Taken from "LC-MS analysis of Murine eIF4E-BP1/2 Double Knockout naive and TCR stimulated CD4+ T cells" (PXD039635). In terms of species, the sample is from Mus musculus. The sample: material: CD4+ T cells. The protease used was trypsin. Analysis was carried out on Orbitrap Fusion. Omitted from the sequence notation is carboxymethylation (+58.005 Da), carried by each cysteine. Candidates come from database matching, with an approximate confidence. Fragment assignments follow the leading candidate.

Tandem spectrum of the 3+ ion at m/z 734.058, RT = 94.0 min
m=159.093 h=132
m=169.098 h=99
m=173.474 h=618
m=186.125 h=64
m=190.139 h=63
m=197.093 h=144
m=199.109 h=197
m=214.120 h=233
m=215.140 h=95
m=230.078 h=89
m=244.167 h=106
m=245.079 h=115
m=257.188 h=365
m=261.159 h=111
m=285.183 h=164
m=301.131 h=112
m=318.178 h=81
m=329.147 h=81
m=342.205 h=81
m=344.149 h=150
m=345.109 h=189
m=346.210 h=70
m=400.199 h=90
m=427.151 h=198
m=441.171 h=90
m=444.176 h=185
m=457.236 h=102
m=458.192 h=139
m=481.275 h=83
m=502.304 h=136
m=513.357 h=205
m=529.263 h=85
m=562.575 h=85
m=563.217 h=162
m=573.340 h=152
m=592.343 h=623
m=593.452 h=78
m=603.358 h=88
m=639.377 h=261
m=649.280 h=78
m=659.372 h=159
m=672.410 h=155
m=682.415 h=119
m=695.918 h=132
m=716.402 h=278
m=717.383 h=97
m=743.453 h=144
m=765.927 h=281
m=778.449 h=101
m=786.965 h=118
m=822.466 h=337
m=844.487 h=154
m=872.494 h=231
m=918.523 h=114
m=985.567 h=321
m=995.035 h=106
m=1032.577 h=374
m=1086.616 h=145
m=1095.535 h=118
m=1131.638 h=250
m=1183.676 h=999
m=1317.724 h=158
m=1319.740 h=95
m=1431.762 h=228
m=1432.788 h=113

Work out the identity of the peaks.
159.093 W immonium; 186.125 a2; 197.093 b2-NH3; 214.120 b2; 329.147 b3; 342.205 DII internal; 344.149 DDI internal; 345.109 NDD internal; 346.210 y3; 400.199 VNW internal; 427.151 b4-NH3; 444.176 b4; 457.236 y4-H2O; 458.192 NDDI internal; 603.358 y5; 659.372 y11 2+; 765.927 y13 2+; 822.466 y14 2+; 918.523 y8; 1032.577 y9; 1131.638 y10; 1317.724 y11; 1431.762 y12

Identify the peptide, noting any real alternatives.
VNDDIIVNWVNTTLKEAQK (prob. 0.99)

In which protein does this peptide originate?
Plastin-2 (Lcp1, Q61233), residues 516 to 534.

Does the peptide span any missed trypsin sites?
The count is 1, after K15.

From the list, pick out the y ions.
y3, y5, y8, y9, y10, y11, y12, y13 and y14.